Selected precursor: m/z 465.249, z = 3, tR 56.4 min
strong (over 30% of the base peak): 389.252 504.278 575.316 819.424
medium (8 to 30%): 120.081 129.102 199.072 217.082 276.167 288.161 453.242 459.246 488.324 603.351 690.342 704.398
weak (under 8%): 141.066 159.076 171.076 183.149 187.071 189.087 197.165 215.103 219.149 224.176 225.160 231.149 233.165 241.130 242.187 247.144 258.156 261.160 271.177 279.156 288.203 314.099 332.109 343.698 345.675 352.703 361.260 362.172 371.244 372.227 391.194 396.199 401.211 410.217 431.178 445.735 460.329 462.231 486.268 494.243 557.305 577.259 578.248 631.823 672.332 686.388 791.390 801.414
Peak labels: 120.081 [imm(F)] | 159.076 [int. DA-CO] | 187.071 [int. DA] | 189.087 [int. DT-CO] | 199.072 [int. DT-H2O] | 215.103 [int. VD] | 217.082 [int. DT] | 219.149 [int. FV-CO] | 224.176 [b_2-H2O] | 225.160 [b_2-NH3] | 233.165 [int. LF-CO] | 242.187 [b_2] | 247.144 [int. FV] | 258.156 [int. TR] | 261.160 [int. LF] | 271.177 [y_2-NH3] | 279.156 [y_5-H2O(2+)] | 288.161 [y_5(2+)] | 288.203 [y_2] | 314.099 [int. DTD-H2O] | 332.109 [int. DTD] | 343.698 [b_6-H2O(2+)] | 345.675 [y_6(2+)] | 352.703 [b_6(2+)] | 361.260 [a_3] | 362.172 [int. FVD] | 371.244 [b_3-H2O] | 372.227 [b_3-NH3] | 389.252 [b_3] | 396.199 [y_7(2+)] | 401.211 [b_7-H2O(2+)] | 410.217 [b_7(2+)] | 431.178 [int. VDTD] | 445.735 [b_8(2+)] | 459.246 [p-H2O(3+)] | 460.329 [a_4] | 486.268 [y_4-H2O] | 488.324 [b_4] | 494.243 [b_9-H2O(2+)] | 504.278 [y_4] | 557.305 [y_5-H2O] | 575.316 [y_5] | 603.351 [b_5] | 631.823 [b_11(2+)] | 672.332 [y_6-H2O] | 686.388 [b_6-H2O] | 690.342 [y_6] | 704.398 [b_6] | 791.390 [y_7] | 801.414 [b_7-H2O] | 819.424 [b_7]
Top hit: KLFVDTDADTRL
Estimated probability: 99%
Lower-ranked matches: nothing close
Modifications: none | Elemental formula: C61H100N16O21 | Cleavages seen: 9 of 11 | Protein match: Uridine-cytidine kinase 2 (UCK2, Q9BZX2) | Protein's organism: Homo sapiens | Observed mass: 1392.725 Da | Order not shown by the fragments: K1-L2, D9-T10

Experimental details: Species of origin: Homo sapiens. Sample conditions: run type: fraction series; strain: SK-N-MC expressing HLA-A*02:01; material: cells; health: Ewing sarcoma; treatment: interferon gamma; dose: 100 IU/mL; time: 24 h; extract: HLA class I peptides (bb7.2 immunoprecipitation); fraction: 10. Sample preparation did not include digestion with a protease. Fragmentation was carried out by HCD, with Orbitrap Fusion as the instrument.